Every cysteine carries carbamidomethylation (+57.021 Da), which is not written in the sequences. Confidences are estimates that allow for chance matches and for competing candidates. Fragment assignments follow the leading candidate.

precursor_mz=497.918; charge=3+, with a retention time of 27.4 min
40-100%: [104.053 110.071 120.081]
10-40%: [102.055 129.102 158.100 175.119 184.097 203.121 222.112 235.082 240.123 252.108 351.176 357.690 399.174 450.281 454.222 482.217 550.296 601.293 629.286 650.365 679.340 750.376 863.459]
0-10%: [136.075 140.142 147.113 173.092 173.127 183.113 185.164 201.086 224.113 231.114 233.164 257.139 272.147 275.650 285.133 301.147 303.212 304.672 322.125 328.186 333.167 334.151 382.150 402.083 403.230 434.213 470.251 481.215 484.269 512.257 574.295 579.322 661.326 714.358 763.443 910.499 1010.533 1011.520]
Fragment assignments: 175.12 = y1+ +R; 403.23 = y2+ +K[Succinyl]; 550.30 = y3+ +F; 275.65 = y3++; 679.34 = y4+ +E; 750.38 = y5+ +A; 863.46 = y6+ +I; 1010.53 = y7+ +F; 574.30 = y8++ +H; 231.11 = b2+ +MV; 482.22 = b4+ +NH; 629.29 = b5+ +F; 661.33 = y4-H2O+; 203.12 = a2+; 454.22 = a4+; 601.29 = a5+; 173.09 = internal AE-CO; 201.09 = internal AE; 224.11 = internal NH-CO; 252.11 = internal NH; 257.14 = internal HF-CO; 285.13 = internal HF; 351.18 = internal VNH; 399.17 = internal NHF; 512.26 = internal NHFI; 102.06 = imm E; 104.05 = imm M; 110.07 = imm H; 120.08 = imm F
Match: MVNHFIAEFK[Succinyl]R
P(correct): 0.99
Modified residues: succinylation on K10; Calculated monoisotopic mass: 1490.7340 Da; Share of listed intensity explained: 68%; Precursor neutral mass: 1490.732 Da

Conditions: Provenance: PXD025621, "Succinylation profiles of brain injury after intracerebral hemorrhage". The analysed material came from Mus musculus. Recorded for this sample: strain: C57BL/6; material: brain tissue; treatment: sham (saline injection); time: 3 days after surgery; extract: succinyllysine-enriched peptides. Protease: trypsin. MS instrument: Q Exactive HF | fragmentation: HCD.